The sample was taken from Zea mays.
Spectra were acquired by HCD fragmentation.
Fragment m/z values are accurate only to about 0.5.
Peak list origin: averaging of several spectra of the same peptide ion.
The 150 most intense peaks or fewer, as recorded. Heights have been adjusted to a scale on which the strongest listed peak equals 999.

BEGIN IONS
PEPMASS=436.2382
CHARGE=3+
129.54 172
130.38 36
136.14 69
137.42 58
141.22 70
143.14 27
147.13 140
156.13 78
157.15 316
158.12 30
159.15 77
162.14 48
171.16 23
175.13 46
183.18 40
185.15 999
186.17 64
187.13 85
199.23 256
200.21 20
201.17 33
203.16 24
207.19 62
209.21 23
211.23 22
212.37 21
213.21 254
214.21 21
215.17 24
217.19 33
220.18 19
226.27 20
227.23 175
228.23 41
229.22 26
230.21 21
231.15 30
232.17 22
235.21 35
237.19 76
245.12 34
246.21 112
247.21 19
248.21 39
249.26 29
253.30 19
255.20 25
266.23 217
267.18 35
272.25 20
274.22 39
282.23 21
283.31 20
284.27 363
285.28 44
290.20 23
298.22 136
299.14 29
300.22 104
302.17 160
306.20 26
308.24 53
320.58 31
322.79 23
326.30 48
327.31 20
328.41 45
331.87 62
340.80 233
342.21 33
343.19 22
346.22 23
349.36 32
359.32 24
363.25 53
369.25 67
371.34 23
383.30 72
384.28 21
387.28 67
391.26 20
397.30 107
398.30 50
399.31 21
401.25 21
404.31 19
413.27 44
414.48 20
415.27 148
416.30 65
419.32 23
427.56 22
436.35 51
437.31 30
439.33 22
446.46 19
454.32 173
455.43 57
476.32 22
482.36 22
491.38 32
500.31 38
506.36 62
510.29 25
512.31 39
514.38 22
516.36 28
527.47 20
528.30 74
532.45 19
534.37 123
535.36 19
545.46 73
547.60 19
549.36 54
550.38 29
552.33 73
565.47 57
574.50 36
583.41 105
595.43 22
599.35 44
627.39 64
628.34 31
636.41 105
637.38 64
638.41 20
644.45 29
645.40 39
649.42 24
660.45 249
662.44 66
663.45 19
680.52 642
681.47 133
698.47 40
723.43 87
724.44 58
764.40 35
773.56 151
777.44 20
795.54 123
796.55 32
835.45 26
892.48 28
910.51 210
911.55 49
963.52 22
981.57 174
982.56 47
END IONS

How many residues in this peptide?
Number of residues: 12.

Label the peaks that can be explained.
{"147.13": "y(1) +K", "284.27": "y(2) +H", "383.30": "y(3) +V", "454.32": "y(4) +A", "583.41": "y(5) +E", "680.52": "y(6) +P", "340.80": "y(6)²⁺", "795.54": "y(7) +D", "910.51": "y(8) +D", "981.57": "y(9) +A", "213.21": "b(2) +VL", "326.30": "b(3) +L", "397.30": "b(4) +A", "199.23": "b(4)²⁺", "627.39": "b(6) +DD", "185.15": "a(2)", "266.23": "y(2)-H2O or y(7)³⁺", "384.28": "y(3) 13C", "455.43": "y(4) 13C", "628.34": "b(6) 13C", "681.47": "y(6) 13C", "796.55": "y(7) 13C", "911.55": "y(8) 13C", "982.56": "y(9) 13C"}

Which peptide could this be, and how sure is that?
VLLADDPEAVHK
Confidence in the match: near certain, 99%
Other contenders: -

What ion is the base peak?
m/z 185.15 is labelled a(2), which refers to the first 2 residues (VL), charge 1+, minus CO.